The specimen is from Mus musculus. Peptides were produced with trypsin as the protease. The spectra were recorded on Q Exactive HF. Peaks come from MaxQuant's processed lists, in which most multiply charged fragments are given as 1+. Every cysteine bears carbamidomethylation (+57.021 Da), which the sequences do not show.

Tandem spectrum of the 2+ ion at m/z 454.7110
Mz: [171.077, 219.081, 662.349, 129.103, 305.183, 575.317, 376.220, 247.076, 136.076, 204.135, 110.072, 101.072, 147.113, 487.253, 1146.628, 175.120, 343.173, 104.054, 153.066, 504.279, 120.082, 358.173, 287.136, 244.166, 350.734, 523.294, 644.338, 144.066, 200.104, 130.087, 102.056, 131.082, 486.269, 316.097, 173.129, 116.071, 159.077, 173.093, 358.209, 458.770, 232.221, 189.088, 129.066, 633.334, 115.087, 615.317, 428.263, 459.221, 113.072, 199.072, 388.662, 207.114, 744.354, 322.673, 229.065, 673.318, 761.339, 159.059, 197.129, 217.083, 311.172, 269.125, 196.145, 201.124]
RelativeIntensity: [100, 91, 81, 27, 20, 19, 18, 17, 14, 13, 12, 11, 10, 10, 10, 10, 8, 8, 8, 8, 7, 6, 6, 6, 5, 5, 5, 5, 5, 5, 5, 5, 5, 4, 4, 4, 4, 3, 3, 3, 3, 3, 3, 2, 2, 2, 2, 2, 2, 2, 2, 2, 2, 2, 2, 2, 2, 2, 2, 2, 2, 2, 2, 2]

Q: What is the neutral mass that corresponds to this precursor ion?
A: A neutral mass of 907.407 Da follows from (m/z − 1.00728) × 2.

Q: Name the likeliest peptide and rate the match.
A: DMSAQATGK
P(correct): 99%
Other candidates: none in contention

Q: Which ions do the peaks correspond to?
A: 101.072 immonium Q; 104.054 immonium M; 129.103 y1-H2O; 130.087 y1-NH3; 131.082 SA-CO internal; 147.113 y1; 159.077 SA internal; 173.093 AT internal; 200.104 AQ internal; 204.135 y2; 219.081 a2; 229.065 b2-H2O; 247.076 b2; 269.125 SAQ-H2O internal; 287.136 SAQ internal; 305.183 y3; 316.097 b3-H2O; 322.673 y7-H2O^2; 358.173 SAQA internal; 358.209 y4-H2O; 376.220 y4; 486.269 y5-H2O; 487.253 y5-NH3; 504.279 y5; 575.317 y6; 644.338 y7-H2O; 662.349 y7